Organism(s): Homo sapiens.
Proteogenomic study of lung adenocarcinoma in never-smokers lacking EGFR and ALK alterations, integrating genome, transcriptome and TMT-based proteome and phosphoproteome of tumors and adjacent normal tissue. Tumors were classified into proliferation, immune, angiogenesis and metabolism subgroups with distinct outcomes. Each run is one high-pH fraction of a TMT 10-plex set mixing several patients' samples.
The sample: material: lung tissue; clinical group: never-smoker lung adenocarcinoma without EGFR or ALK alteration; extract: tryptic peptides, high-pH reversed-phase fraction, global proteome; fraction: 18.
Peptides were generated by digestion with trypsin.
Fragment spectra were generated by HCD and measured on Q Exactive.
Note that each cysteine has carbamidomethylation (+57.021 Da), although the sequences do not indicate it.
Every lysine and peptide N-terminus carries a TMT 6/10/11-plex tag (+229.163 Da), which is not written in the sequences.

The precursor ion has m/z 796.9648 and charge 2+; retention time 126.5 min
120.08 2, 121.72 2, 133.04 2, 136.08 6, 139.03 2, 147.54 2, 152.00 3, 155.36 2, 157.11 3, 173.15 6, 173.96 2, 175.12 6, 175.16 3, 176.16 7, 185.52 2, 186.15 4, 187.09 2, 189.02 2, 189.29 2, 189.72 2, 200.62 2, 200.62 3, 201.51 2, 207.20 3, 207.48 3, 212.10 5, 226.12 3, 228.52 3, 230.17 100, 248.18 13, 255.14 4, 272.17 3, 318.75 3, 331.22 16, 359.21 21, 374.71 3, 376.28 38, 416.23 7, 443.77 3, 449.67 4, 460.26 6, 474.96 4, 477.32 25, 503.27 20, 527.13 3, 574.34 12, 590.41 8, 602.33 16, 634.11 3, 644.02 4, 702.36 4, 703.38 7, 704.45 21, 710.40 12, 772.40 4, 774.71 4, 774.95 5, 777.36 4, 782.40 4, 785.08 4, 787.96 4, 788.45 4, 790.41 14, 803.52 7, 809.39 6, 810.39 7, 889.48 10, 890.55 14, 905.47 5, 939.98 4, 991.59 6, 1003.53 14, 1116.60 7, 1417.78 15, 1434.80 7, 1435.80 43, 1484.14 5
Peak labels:
mz,ion
376.28,y1
477.32,y2
590.41,y3
704.45,y4
803.52,y5
890.55,y6
991.59,y7
359.21,b1
416.23,b2
503.27,b3
602.33,b4
703.38,b5
790.41,b6
889.48,b7
1003.53,b8
1116.60,b9
772.40,b6-H2O
331.22,a1
574.34,a4
787.96,prec-H2O++
788.45,prec-NH3++
230.17,intact tag
Best match: EGSVTSVNLTK
Estimated confidence: 0.99
Other possibilities: none
PTMs: only the fixed ones
Error: -2.3 ppm
Explained intensity: 58%
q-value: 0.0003
From protein: Aminoacylase-1 (ACY1, Q03154)
Taxon: Homo sapiens
Measured neutral mass: 1591.915 Da